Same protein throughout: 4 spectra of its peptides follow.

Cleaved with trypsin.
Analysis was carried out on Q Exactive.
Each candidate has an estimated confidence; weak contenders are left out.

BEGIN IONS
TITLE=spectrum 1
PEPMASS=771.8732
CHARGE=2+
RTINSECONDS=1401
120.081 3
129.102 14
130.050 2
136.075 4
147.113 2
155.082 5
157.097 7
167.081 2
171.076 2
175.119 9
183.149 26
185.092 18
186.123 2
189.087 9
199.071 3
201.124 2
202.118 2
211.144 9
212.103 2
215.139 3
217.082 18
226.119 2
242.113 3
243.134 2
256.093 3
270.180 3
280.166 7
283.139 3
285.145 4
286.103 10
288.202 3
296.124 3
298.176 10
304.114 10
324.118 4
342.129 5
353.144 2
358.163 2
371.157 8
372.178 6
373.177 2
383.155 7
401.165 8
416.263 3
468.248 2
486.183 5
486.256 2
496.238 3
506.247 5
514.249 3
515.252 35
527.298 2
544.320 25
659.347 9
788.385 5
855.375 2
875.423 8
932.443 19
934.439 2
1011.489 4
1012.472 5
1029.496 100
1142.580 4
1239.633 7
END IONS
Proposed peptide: SESPLPGSEDQQLR [0.99]
Explained peaks: 1029.496 (y9); 515.252 (y9 2+); 183.149 (internal-PL-CO); 544.320 (y4); 932.443 (y8); 217.082 (b2); 185.092 (internal-SP); 304.114 (b3); 298.176 (internal-SPL); 286.103 (b3-H2O); 175.119 (y1); 659.347 (y5); 189.087 (a2); 211.144 (internal-PL); 401.165 (b4); 371.157 (internal-PGSE); 875.423 (y7); 280.166 (internal-SPL-H2O); 157.097 (internal-SP-CO); 1239.633 (y11); 383.155 (b4-H2O); 486.183 (internal-PGSED); 155.082 (internal-PG); 1012.472 (y9-NH3); 788.385 (y6); 506.247 (y9-H2O 2+); 1142.580 (y10); 1011.489 (y9-H2O); 199.071 (b2-H2O); 288.202 (y2); 514.249 (b5); 496.238 (b5-H2O); 242.113 (internal-PGS); 416.263 (y3); 527.298 (y4-NH3); 486.256 (a5); 167.081 (internal-SP-H2O)

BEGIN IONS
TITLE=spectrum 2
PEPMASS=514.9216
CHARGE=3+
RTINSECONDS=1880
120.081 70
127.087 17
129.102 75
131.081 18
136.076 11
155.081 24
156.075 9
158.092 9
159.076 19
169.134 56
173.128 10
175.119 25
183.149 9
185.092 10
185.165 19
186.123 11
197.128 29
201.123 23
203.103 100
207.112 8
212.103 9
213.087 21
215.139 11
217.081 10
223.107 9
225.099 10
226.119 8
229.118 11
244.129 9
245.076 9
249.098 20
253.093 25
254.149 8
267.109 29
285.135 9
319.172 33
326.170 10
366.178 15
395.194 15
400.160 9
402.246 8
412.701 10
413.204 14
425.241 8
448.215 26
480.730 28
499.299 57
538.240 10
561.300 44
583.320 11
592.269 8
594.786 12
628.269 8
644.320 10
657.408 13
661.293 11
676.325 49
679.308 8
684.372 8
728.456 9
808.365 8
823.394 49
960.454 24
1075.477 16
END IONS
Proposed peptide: TGPVIDHFDIEGSR [0.99]
Explained peaks: 120.081 (imm. F); 676.325 (y6); 823.394 (y7); 561.300 (y5); 319.172 (y3); 480.730 (y8 2+); 448.215 (y4); 175.119 (y1); 960.454 (y8); 159.076 (b2); 131.081 (a2); 1075.477 (y9); 366.178 (internal-IDH); 594.786 (y10 2+); 538.240 (y9 2+); 644.320 (y11 2+); 158.092 (y1-NH3); 400.160 (internal-DHF); 425.241 (internal-PVID); 254.149 (internal-GPV)

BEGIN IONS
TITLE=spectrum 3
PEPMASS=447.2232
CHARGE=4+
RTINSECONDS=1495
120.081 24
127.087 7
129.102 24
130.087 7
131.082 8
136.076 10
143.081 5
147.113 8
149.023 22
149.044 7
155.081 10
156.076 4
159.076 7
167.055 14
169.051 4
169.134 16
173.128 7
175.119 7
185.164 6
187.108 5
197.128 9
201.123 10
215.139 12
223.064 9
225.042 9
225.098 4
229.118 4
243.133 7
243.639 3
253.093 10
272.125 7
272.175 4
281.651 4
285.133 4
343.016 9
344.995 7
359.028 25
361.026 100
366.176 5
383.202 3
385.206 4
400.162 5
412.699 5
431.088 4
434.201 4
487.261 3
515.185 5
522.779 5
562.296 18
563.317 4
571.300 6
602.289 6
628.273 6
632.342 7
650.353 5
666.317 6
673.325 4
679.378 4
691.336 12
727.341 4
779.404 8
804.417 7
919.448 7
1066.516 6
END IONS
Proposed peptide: TGPVIDHFDIEGSRDK [0.99]
Explained peaks: 129.102 (y1-H2O); 120.081 (imm. F); 562.296 (y5); 691.336 (y6); 147.113 (y1); 131.082 (a2); 159.076 (b2); 130.087 (y1-NH3); 919.448 (y8); 804.417 (y7); 602.289 (y10 2+); 1066.516 (y9); 515.185 (internal-DHFD); 400.162 (internal-DHF); 366.176 (internal-IDH); 281.651 (y5 2+); 673.325 (y6-H2O); 487.261 (y4-H2O)

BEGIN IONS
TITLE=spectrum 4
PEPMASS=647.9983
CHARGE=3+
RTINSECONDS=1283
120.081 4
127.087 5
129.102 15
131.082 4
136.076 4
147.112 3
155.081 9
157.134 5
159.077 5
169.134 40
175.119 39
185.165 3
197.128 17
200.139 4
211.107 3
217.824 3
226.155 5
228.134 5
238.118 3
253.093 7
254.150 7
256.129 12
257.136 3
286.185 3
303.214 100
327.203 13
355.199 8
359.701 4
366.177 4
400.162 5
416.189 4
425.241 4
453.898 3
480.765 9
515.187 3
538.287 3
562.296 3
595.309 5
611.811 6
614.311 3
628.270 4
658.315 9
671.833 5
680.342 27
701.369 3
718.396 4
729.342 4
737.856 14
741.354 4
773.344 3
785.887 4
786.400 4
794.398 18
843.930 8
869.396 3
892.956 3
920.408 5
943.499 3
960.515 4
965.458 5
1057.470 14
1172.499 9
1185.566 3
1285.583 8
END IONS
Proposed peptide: TGPVIDHFDIEGSRDKR [0.99]
Explained peaks: 303.214 (y2); 169.134 (internal-PV-CO); 175.119 (y1); 680.342 (y11 2+); 794.398 (y13 2+); 197.128 (internal-PV); 737.856 (y12 2+); 327.203 (a4); 256.129 (b3); 155.081 (internal-GP); 480.765 (y8 2+); 843.930 (y14 2+); 355.199 (b4); 253.093 (internal-DH); 254.150 (internal-GPV); 611.811 (y10 2+); 400.162 (internal-DHF); 595.309 (y15 3+); 159.077 (b2); 228.134 (a3); 671.833 (y11-NH3 2+); 127.087 (internal-GP-CO); 359.701 (y6 2+); 366.177 (internal-IDH); 960.515 (y8); 425.241 (internal-PVID); 416.189 (internal-GSRD); 729.342 (y12-NH3 2+); 131.082 (a2); 785.887 (y13-NH3 2+); 718.396 (y6); 120.081 (imm. F); 701.369 (y6-NH3); 515.187 (internal-DHFD); 238.118 (b3-H2O); 562.296 (internal-PVIDH); 614.311 (y16 3+); 943.499 (y8-NH3); 286.185 (y2-NH3)

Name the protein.
NAD-specific glutamate dehydrogenase (AA0117_g5163, A0A177DJR7, Alternaria alternata).

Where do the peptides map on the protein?
SESPLPGSEDQQLR (193-206), TGPVIDHFDIEGSR (258-271), TGPVIDHFDIEGSRDK (258-273), TGPVIDHFDIEGSRDKR (258-274).

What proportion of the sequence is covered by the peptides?
31 of 1065 residues, which is 3%.